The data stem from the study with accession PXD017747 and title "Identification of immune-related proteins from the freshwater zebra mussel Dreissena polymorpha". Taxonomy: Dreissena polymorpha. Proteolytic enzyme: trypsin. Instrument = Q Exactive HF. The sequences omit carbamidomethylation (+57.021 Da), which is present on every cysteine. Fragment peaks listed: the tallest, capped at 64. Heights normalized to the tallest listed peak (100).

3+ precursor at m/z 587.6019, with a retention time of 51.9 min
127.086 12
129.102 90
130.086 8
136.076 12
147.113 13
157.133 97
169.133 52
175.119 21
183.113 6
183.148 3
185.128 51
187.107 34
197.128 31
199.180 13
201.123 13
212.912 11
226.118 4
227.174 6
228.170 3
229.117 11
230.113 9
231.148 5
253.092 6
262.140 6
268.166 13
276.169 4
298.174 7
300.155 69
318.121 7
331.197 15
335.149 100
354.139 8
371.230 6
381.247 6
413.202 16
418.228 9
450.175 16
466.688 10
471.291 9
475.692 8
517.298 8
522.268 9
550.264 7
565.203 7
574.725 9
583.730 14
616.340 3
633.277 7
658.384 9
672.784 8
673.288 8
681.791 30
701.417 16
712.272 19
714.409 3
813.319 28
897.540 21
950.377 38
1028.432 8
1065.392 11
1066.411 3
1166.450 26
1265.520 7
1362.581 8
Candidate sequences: {"ALDVPVTDHTFDDCR": "99%"}
PTMs: only the fixed ones
Formula: C74H113N21O27S
Monoisotopic mass: 1759.7835 Da
Precursor error: +0.2 ppm
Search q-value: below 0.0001
Source protein: EF-hand domain-containing protein (DPMN_179722, A0A9D4IML2)
Residues: 291-305
Taxon: Dreissena polymorpha
Identified fragments: 335.15 = y(2), 157.13 = a(2), 300.16 = b(3), 169.13 = internal VP-28, 185.13 = b(2), 950.38 = y(7), 197.13 = internal VP, 681.79 = y(11)^2+, 813.32 = y(6), 1166.45 = y(9), 175.12 = y(1), 712.27 = y(5), 450.18 = y(3), 413.20 = internal PVTD, 583.73 = y(9)^2+, 201.12 = internal VT, 229.12 = internal LD, 466.69 = y(7)-18^2+, 574.73 = y(9)-18^2+, 673.29 = y(11)-18^2+ 13C, 672.78 = y(11)-18^2+, 1362.58 = y(11), 475.69 = y(7)^2+, 354.14 = internal TDH, 298.17 = internal PVT, 565.20 = y(4), 318.12 = y(2)-17, 1265.52 = y(10), 550.26 = internal PVTDH, 253.09 = internal DH, 183.11 = internal VT-18
Likely co-fragmented peptide: KFPVAIVGVDK, charge 2, m/z 586.86; its peaks: 147.11 = y(1), 262.14 = y(2), 276.17 = b(2), 418.23 = y(4), 517.30 = y(5), 701.42 = y(7), 897.54 = y(9)